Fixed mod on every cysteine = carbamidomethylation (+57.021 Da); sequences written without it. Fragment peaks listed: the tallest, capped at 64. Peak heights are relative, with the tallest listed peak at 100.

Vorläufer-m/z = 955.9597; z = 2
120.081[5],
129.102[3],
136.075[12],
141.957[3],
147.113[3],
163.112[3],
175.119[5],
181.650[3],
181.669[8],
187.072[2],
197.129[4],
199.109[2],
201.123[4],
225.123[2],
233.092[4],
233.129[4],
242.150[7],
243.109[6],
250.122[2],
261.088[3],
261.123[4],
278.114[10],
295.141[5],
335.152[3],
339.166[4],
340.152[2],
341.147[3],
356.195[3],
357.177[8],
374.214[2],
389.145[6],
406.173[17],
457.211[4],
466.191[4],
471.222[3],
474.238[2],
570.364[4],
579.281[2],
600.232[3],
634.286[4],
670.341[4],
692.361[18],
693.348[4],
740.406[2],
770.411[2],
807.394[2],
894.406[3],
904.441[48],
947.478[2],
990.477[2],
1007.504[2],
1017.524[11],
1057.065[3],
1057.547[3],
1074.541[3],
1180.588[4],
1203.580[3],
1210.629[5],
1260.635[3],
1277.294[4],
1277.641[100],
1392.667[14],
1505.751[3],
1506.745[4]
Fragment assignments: 175.12 [y1] | 335.15 [y2] | 466.19 [y3] | 579.28 [y4] | 692.36 [y5] | 807.39 [y6] | 904.44 [y7] | 1017.52 [y8] | 1180.59 [y9] | 1277.64 [y10] | 1392.67 [y11] | 1505.75 [y12] | 278.11 [b2] | 406.17 [b3] | 634.29 [b5] | 894.41 [b7] | 261.09 [b2-NH3] | 389.15 [b3-NH3] | 250.12 [a2] | 233.13 [int. PY-CO] | 242.15 [int. QL] | 243.11 [int. NQ] | 261.12 [int. PY] | 356.20 [int. NQL] | 357.18 [int. QLD] | 471.22 [int. NQLD] | 136.08 [Y immonium] | 1506.75 [y12 13C]
Likeliest peptide: YNQLDPYLPDLLMCR - 99%
Modified residues: only the fixed ones | Elemental formula: C85H131N21O25S2 | Calculated mass: 1909.9066 Da | Mass error: -0.9 ppm | Share of listed intensity explained: 72% | Source protein: 3'-phosphoadenosine 5'-phosphate phosphatase (cysQ, P9WKJ1) | Protein positions: 237-251 | Taxon: Mycobacterium tuberculosis | Stretches of unproven order: Y1-N2

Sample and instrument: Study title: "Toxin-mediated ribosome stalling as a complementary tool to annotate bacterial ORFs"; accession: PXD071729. Organism of origin: Mycobacterium tuberculosis H37Rv. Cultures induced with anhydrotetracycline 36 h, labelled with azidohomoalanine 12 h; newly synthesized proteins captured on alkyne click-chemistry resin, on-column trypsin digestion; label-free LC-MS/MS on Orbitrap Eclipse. The proteins were cleaved with trypsin. MS instrument: Orbitrap Eclipse.